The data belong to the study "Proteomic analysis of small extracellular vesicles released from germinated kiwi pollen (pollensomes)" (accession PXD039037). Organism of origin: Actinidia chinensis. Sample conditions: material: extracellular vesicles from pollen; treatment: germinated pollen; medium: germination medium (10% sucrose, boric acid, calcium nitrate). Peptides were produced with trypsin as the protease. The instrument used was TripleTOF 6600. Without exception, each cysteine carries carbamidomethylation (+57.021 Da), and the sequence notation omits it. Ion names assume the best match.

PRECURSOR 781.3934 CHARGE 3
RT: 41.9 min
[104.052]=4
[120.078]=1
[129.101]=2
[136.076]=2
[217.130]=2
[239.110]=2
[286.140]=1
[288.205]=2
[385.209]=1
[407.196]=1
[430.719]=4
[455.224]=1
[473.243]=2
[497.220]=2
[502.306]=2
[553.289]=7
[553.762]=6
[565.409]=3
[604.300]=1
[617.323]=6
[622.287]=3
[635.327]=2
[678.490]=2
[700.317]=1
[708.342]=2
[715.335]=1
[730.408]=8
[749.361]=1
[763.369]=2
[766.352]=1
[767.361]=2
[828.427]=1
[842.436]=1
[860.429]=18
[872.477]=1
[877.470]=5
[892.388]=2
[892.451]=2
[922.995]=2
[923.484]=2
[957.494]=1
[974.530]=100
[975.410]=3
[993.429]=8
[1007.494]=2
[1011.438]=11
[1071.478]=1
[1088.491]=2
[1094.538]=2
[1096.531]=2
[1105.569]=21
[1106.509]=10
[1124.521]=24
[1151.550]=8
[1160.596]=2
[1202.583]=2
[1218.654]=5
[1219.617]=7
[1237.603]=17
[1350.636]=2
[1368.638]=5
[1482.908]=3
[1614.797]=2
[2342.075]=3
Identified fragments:
y8 974.530
b12 1124.521
y9 1105.569
b13 1237.603
b11 1011.438
b12-H2O 1106.509
b11-H2O 993.429
y6 730.408
y9++ 553.289
y5 617.323
b14 1368.638
y7 877.470
y10 1218.654
imm. M 104.052
b6 622.287
b14-H2O 1350.636
b10-H2O 892.388
a2 129.101
imm. Y 136.076
a12 1096.531
PFLDNQ internal 715.335
imm. F 120.078
b4 407.196
y8-NH3 957.494
Proposed peptides:
1. VGYSSQGSGSTLIMPFLDNQLK - 0.90
Mods: none
Share of listed intensity explained: 70%
Backbone bonds with an ion: 9 of 21
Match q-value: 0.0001